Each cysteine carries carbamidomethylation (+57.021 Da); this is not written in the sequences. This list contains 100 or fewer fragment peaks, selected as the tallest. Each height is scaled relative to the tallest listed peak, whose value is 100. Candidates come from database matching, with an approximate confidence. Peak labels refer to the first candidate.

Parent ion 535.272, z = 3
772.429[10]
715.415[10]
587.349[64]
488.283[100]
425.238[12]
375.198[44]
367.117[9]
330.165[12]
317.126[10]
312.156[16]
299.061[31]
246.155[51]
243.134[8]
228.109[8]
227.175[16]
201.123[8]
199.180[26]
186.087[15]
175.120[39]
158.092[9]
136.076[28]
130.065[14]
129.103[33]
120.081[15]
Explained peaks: 158.092 (y1-NH3+), 175.120 (y1+), 186.087 (internal-GQ), 199.180 (internal-LI-CO), 201.123 (internal-SL), 227.175 (internal-LI), 243.134 (internal-IE), 246.155 (y2+), 312.156 (b3-H2O+), 317.126 (internal-MGQ), 330.165 (b3+), 375.198 (y3+), 425.238 (b4-H2O+), 488.283 (y4+), 587.349 (y5+), 715.415 (y6+), 772.429 (y7+)
Call: ESLIEEMGQVLEAR (99%)
Mods: none
Chemical formula: C67H114N18O25S
Theoretical neutral mass: 1602.7923 Da
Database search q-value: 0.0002
Protein's organism: Myxococcus xanthus
Precursor neutral mass: 1602.794 Da

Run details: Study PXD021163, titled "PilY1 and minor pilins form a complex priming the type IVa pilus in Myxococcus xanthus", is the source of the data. Species sampled: Myxococcus xanthus DK 1622. Sample conditions: strain: DK1622 derivative. Cleaved with trypsin. Tandem mass spectra were obtained on Q Exactive.